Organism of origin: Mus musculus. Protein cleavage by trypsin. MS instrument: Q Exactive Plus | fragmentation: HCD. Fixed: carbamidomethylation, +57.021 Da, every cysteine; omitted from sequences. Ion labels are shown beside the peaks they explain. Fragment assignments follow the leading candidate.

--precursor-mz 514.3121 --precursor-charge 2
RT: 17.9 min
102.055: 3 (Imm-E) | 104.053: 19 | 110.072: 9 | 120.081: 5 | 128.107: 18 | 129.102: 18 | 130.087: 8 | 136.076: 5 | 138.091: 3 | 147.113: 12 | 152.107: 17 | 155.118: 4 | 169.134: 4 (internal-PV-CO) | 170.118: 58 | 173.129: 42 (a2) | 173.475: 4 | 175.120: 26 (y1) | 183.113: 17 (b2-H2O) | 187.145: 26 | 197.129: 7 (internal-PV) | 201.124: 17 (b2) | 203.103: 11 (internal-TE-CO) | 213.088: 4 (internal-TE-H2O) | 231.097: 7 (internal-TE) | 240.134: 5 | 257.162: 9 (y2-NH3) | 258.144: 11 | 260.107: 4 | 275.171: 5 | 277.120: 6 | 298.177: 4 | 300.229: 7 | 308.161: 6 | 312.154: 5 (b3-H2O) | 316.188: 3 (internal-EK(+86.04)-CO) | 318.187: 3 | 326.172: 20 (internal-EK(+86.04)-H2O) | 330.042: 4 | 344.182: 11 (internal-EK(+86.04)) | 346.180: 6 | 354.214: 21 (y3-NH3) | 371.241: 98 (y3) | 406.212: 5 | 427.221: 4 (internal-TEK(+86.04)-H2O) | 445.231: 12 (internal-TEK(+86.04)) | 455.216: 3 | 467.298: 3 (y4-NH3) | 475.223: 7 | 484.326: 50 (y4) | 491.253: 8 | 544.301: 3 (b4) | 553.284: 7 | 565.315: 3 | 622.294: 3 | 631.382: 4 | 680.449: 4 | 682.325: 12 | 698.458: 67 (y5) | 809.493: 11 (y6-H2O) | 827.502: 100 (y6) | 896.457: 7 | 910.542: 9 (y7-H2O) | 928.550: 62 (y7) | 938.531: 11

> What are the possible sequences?
VTEK(+86.04)IPVR
Confidence in the match: very likely
Alternatives: nothing close

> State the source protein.
Heterogeneous nuclear ribonucleoprotein U (Hnrnpu, Q8VEK3), residues 316 to 323.

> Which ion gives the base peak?
Peak at m/z 827.502, assigned y6: the last 6 residues (EKIPVR), charge 1+.

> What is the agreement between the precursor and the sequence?
theoretical_mz=514.3109; error=+2.2 ppm.